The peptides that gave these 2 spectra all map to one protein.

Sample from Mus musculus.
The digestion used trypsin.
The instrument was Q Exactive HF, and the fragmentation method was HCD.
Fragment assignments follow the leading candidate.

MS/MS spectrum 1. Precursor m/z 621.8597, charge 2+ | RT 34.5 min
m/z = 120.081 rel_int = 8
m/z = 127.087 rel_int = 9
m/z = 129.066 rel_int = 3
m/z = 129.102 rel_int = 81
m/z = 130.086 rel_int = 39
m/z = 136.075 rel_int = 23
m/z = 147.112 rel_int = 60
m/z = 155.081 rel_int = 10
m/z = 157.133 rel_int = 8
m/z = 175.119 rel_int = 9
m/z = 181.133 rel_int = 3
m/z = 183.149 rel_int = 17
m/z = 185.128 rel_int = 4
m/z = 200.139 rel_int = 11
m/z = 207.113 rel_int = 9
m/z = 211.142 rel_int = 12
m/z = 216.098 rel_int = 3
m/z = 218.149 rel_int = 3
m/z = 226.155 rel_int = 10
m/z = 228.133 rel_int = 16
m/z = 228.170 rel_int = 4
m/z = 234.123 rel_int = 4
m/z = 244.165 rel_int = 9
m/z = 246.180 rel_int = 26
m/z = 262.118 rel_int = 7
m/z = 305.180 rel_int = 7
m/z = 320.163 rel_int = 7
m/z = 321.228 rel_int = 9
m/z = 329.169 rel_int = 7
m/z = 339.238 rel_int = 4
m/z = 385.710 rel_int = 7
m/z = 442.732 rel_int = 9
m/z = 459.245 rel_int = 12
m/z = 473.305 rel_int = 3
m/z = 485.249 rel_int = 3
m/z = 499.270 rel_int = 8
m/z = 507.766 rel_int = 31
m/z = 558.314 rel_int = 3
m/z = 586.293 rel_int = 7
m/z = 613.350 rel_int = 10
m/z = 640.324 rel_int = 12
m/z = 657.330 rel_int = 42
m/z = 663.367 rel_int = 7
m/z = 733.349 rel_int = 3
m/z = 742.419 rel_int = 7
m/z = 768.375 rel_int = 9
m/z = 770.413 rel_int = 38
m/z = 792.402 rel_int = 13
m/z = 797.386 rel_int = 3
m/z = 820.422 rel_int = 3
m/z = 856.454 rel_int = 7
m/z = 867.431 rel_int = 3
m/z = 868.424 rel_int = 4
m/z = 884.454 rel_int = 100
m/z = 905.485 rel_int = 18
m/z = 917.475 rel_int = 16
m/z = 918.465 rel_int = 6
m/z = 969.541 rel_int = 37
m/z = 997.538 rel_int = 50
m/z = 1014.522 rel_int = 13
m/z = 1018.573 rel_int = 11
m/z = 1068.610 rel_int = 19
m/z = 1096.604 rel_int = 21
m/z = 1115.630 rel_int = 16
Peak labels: 147.112: y1 +K | 246.180: y2 +V | 473.305: y4 +NL | 485.249: b4 | 586.293: b5 +T | 657.330: b6 +A | 329.169: b6(2+) | 770.413: b7 +L | 385.710: b7(2+) | 884.454: b8 +N | 442.732: b8(2+) | 997.538: b9 +L | 499.270: b9(2+) | 1096.604: b10 +V | 129.102: y1-H2O | 130.086: y1-NH3 | 228.170: y2-H2O | 1068.610: y10-H2O | 320.163: b6-H2O(2+) | 867.431: b8-NH3 | 742.419: a7 | 969.541: a9 | 613.350: parent-NH3(2+) | 157.133: int. AL-CO | 185.128: int. AL | 200.139: int. LN-CO | 228.133: int. LN
Top candidate: RAQETALNLVK (firm)

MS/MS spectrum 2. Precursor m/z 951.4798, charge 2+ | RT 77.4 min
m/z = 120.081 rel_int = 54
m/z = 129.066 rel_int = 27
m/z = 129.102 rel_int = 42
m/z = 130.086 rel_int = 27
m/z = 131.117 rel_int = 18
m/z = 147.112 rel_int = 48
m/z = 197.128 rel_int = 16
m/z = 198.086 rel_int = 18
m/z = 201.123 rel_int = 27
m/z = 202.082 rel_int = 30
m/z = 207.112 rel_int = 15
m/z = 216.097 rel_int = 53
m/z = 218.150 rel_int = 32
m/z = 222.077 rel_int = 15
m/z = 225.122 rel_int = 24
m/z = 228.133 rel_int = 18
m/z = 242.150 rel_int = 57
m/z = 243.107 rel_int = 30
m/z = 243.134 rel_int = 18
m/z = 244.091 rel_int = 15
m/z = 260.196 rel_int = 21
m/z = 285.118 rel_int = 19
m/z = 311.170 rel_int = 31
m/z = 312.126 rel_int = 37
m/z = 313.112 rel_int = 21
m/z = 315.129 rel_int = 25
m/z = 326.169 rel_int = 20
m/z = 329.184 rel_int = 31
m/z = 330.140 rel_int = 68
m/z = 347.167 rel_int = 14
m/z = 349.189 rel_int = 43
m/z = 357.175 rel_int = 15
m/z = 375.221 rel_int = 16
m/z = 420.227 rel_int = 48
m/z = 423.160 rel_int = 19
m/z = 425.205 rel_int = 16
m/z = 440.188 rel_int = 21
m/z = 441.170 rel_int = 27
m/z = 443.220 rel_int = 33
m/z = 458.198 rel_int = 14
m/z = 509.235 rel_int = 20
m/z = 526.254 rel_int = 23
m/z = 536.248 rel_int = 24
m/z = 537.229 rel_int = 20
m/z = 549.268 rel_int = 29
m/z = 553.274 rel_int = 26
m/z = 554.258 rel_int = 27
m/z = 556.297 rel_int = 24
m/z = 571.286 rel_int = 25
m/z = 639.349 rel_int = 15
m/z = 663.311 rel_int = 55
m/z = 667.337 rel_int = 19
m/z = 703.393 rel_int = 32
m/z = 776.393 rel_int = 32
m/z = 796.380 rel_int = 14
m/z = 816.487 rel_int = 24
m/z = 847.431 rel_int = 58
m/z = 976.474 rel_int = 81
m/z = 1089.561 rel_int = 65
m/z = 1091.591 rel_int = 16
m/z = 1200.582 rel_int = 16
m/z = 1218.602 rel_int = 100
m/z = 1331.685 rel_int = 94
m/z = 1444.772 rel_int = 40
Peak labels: 147.112: y1 +K | 218.150: y2 +A | 349.189: y3 +M | 420.227: y4 +A | 549.268: y5 +E | 663.311: y6 +N | 776.393: y7 +L | 847.431: y8 +A | 976.474: y9 +E | 1089.561: y10 +I | 1218.602: y11 +E | 1331.685: y12 +L | 1444.772: y13 +L | 129.066: b2 +GA | 243.107: b3 +N | 330.140: b4 +S | 458.198: b5 +Q | 571.286: b6 +L | 129.102: y1-H2O | 130.086: y1-NH3 | 201.123: y2-NH3 | 1200.582: y11-H2O | 312.126: b4-H2O | 313.112: b4-NH3 | 440.188: b5-H2O | 441.170: b5-NH3 | 553.274: b6-H2O | 554.258: b6-NH3 | 667.337: b7-NH3 | 796.380: b8-NH3 | 198.086: int. SQ-H2O | 202.082: int. NS | 216.097: int. SQ | 225.122: int. LE-H2O | 228.133: int. LN | 242.150: int. QL | 243.134: int. LE | 244.091: int. NE | 311.170: int. SQL-H2O | 315.129: int. NEA | 329.184: int. SQL | 357.175: int. LNE
Top candidate: GANSQLLEIEALNEAMAK (firm)

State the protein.
Centriolin (Cntrl, A2AL36).